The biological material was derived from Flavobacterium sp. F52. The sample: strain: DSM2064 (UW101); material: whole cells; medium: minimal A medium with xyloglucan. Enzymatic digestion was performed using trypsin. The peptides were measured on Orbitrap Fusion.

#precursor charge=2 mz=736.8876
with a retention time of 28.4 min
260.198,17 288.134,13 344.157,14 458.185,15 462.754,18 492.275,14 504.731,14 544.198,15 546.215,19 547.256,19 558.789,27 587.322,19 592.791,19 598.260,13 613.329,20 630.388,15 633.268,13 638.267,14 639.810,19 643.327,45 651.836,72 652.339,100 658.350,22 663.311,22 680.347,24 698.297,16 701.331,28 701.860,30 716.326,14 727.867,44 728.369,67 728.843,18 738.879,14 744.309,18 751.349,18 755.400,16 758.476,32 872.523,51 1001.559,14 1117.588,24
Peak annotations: y2 at 260.198 | y8-18^2+ at 492.275 | y9^2+ at 558.789 | y5 at 630.388 | y10-17^2+ at 643.327 | y10^2+ at 651.836 | y10^2+ isotope at 652.339 | precursor-17^2+ at 728.369 | y6 at 758.476 | y7 at 872.523 | y8 at 1001.559
Putative peptide: GIWDENKEQLIK
Posterior probability: 0.99
Runners-up: none found
Formula: C66H105N17O21
Precursor error: -4.4 ppm
Cleavages seen: 7 of 11
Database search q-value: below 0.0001
Observed mass: 1471.761 Da
Stretches of unproven order: G1-I2, E8-L10, I11-K12